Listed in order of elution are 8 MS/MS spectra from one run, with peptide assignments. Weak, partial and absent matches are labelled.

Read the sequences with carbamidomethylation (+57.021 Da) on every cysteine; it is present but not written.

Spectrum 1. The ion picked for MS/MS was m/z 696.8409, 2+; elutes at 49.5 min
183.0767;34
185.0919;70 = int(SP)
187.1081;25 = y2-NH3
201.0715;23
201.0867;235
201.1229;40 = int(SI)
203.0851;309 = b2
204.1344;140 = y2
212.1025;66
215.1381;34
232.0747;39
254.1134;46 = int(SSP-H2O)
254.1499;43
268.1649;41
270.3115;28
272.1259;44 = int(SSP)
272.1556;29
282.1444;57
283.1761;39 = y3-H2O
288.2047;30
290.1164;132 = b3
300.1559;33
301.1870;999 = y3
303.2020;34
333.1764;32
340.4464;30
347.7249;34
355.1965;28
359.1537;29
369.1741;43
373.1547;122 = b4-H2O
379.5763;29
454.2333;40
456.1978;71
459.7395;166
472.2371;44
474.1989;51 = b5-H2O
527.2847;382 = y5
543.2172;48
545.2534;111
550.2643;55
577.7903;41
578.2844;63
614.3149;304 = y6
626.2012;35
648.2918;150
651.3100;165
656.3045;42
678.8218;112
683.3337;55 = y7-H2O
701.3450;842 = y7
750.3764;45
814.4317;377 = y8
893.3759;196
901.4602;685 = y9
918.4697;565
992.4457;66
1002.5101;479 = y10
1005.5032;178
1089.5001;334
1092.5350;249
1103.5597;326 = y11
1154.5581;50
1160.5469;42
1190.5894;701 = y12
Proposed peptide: AMSTTSISSPQ(+0.98)PGK [99%]
Molecular formula: C57H97N15O23S | Monoisotopic mass: 1391.6602 Da | Explained intensity: 62% | Bonds covered: 10 of 13 | Protein's organism: Homo sapiens | Measured neutral mass: 1391.667 Da

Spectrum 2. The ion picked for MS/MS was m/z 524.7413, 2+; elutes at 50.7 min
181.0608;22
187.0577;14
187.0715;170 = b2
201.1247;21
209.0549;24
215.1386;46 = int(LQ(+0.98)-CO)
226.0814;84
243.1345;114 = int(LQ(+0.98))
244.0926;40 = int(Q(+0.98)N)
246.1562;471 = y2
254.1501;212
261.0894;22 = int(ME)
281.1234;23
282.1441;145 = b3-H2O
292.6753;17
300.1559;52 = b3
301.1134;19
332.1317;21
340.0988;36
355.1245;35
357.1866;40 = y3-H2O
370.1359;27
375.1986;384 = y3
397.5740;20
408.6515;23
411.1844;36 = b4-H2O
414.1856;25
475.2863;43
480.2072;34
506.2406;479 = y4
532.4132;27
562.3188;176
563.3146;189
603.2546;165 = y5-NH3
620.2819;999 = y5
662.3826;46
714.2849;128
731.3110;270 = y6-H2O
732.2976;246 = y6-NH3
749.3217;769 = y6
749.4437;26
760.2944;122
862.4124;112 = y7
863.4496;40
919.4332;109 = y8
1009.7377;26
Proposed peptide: EGLQ(+0.98)NMEAR [99%]
Molecular formula: C41H69N13O17S | Monoisotopic mass: 1047.4655 Da | Explained intensity: 76% | Bonds covered: 7 of 8 | Protein's organism: Homo sapiens | Measured neutral mass: 1047.468 Da

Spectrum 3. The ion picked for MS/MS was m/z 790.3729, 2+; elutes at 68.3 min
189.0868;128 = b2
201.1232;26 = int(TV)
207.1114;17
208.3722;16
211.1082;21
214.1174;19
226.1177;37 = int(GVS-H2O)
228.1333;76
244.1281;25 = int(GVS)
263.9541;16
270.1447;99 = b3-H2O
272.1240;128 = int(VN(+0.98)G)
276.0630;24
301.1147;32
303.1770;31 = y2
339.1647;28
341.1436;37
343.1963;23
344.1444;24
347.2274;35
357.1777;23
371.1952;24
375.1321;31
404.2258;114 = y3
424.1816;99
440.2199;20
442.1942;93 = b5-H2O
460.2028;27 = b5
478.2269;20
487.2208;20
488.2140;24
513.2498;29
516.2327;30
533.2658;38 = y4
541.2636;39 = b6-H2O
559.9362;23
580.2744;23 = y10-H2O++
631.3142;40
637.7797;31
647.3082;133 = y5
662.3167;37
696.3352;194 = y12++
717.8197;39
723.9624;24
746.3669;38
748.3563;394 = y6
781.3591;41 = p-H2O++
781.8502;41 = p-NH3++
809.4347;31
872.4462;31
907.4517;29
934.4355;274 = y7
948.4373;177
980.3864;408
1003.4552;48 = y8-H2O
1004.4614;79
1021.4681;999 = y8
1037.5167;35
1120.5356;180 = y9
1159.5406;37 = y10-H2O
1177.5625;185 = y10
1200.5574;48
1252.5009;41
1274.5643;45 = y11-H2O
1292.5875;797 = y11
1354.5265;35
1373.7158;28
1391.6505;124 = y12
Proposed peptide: STVN(+0.98)GVSWTNETQR [99%]
Molecular formula: C65H102N20O26 | Monoisotopic mass: 1578.7274 Da | Explained intensity: 70% | Bonds covered: 11 of 13 | Protein's organism: Homo sapiens | Measured neutral mass: 1578.731 Da

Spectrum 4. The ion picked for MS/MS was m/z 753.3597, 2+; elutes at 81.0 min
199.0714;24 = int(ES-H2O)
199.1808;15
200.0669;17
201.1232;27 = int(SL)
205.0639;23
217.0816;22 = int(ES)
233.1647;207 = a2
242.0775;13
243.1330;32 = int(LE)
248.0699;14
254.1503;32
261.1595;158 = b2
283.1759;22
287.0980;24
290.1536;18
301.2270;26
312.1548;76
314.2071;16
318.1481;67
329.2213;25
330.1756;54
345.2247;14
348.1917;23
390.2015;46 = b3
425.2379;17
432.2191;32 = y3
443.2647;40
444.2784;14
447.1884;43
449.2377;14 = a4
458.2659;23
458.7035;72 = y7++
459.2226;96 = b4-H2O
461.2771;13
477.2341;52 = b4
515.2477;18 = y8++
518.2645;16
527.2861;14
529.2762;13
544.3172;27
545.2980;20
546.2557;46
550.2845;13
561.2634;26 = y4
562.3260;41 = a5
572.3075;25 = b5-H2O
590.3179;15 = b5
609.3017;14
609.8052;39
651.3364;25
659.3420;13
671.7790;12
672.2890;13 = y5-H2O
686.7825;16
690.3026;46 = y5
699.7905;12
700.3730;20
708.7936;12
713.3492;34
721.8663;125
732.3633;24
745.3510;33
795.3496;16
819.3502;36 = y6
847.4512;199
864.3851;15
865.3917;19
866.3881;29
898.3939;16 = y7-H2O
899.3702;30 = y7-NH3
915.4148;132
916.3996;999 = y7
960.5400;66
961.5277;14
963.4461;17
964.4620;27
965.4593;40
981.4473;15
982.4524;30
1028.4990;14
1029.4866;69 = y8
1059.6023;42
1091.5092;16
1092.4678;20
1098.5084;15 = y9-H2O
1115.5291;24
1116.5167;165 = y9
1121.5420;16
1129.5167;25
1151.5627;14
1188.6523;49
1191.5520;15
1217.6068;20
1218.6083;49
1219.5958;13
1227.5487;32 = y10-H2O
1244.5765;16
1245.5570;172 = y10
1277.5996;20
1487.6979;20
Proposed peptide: FLESLPEEEQQ(+0.98)R [50%]; else FLESLPEEEQ(+0.98)QR [45%]
Protein's organism: Homo sapiens | Measured neutral mass: 1504.705 Da

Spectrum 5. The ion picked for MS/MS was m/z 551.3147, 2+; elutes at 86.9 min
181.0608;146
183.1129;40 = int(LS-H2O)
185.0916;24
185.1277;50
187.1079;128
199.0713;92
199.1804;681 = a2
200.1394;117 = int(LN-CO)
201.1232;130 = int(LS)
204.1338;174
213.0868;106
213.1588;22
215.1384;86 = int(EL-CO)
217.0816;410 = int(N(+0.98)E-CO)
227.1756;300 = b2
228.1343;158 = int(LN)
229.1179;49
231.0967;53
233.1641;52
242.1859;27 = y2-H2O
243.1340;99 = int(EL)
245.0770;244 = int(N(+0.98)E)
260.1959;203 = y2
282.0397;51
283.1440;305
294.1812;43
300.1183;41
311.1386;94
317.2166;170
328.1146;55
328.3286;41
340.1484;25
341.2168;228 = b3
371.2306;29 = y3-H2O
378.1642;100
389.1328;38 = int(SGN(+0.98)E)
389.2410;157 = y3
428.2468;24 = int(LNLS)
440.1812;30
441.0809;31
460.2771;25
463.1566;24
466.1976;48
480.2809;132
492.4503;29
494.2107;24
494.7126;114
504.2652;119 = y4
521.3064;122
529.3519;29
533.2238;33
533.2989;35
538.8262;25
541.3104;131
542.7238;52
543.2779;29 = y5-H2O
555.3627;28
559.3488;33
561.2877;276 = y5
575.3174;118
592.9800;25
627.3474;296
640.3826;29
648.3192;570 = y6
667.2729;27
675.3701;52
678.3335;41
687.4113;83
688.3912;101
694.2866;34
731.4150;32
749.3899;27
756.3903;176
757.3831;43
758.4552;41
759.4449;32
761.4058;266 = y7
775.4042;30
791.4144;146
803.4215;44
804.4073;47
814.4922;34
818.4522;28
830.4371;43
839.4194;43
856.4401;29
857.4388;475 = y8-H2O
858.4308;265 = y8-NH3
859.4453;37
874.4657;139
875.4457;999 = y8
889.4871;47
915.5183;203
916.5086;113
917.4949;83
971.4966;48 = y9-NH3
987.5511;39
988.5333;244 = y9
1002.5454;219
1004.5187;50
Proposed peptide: ILNLSGN(+0.98)ELK [99%]
Molecular formula: C48H84N12O17 | Monoisotopic mass: 1100.6077 Da | Explained intensity: 54% | Bonds covered: 8 of 9 | Protein's organism: Homo sapiens | Measured neutral mass: 1100.615 Da

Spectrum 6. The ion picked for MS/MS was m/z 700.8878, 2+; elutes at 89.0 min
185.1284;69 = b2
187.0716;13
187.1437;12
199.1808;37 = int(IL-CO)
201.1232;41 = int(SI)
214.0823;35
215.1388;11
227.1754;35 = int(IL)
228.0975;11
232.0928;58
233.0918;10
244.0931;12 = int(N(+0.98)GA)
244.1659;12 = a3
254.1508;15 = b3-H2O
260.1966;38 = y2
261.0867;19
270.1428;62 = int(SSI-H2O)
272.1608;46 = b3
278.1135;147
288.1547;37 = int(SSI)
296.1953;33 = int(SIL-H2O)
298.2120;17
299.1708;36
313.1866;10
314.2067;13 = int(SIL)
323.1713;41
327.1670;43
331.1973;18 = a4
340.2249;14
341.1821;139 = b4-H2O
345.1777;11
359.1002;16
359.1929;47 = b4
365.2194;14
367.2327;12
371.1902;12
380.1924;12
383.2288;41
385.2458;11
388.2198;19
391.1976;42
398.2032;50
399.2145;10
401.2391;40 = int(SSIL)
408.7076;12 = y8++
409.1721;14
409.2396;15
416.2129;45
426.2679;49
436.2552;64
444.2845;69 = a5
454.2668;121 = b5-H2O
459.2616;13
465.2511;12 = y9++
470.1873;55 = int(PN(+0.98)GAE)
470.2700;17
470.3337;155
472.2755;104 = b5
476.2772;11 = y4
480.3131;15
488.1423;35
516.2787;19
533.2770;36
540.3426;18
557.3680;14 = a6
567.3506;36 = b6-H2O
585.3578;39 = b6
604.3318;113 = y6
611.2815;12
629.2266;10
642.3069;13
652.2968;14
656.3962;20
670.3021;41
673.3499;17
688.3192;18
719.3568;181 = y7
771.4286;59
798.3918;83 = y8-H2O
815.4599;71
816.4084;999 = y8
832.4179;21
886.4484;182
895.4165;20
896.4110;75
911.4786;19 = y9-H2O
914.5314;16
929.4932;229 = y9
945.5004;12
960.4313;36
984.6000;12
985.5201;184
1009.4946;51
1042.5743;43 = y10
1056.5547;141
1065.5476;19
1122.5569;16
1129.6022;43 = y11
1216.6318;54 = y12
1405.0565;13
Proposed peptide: LASSILPN(+0.98)GAESLK [99%]
Molecular formula: C61H105N15O22 | Monoisotopic mass: 1399.7559 Da | Explained intensity: 56% | Bonds covered: 9 of 13 | Protein's organism: Homo sapiens | Measured neutral mass: 1399.761 Da

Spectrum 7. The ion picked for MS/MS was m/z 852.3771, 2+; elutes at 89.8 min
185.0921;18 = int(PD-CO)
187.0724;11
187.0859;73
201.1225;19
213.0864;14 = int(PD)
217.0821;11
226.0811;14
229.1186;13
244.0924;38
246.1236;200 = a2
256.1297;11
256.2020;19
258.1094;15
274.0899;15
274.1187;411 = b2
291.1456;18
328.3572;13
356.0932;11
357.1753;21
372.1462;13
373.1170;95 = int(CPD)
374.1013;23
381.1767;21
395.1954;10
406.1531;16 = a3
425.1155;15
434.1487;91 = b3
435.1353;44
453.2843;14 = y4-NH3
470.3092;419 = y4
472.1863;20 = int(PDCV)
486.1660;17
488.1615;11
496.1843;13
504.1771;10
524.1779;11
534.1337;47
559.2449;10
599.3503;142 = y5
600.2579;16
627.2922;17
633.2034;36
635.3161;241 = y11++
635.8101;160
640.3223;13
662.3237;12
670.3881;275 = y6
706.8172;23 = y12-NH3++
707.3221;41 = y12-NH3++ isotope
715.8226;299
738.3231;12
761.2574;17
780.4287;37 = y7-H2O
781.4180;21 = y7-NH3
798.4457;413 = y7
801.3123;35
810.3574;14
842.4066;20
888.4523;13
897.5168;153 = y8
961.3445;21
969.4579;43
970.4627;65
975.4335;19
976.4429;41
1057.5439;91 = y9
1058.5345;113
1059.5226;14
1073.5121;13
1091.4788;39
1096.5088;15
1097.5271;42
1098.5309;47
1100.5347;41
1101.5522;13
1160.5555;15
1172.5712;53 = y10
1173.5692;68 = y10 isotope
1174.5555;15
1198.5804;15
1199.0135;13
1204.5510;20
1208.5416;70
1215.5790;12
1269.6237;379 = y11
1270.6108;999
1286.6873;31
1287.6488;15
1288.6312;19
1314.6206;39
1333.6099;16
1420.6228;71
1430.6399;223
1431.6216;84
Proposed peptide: SWCPDCVQAEPVVR with an M+1 precursor [90%]
Molecular formula: C72H111N21O23S2 | Monoisotopic mass: 1701.7603 Da | Explained intensity: 49% | Bonds covered: 9 of 13 | Protein's organism: Homo sapiens | Measured neutral mass: 1702.740 Da (M+1 peak)

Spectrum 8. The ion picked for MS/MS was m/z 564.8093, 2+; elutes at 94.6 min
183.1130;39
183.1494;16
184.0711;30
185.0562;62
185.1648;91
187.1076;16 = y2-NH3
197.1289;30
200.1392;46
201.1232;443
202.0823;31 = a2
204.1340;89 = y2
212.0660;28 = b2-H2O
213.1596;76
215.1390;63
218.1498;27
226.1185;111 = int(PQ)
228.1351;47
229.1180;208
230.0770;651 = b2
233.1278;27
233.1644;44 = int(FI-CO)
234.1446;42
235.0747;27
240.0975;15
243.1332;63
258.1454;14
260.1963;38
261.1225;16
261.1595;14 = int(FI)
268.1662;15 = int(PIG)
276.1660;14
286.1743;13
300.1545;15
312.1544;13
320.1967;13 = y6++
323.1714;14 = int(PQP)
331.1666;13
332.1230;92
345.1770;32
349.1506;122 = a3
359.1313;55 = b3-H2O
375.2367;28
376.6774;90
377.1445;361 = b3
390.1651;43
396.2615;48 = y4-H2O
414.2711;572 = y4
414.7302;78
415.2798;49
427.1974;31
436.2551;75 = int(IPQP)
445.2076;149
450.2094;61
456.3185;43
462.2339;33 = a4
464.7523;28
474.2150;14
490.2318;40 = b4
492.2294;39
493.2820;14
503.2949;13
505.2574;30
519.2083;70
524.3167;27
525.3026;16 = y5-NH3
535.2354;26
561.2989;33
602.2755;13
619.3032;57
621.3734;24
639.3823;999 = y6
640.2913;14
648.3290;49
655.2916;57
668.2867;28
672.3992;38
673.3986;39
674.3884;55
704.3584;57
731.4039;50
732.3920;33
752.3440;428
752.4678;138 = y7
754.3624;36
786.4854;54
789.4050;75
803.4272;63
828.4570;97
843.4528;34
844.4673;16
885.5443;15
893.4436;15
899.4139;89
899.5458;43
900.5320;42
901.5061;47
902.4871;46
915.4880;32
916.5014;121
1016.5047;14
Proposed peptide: N(+0.98)NFIPQPIGK [55%]; else NN(+0.98)FIPQPIGK [45%]
Protein's organism: Homo sapiens | Measured neutral mass: 1127.604 Da

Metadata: The sample under study is from Homo sapiens. The sample was digested using trypsin. Peptide fragmentation: HCD.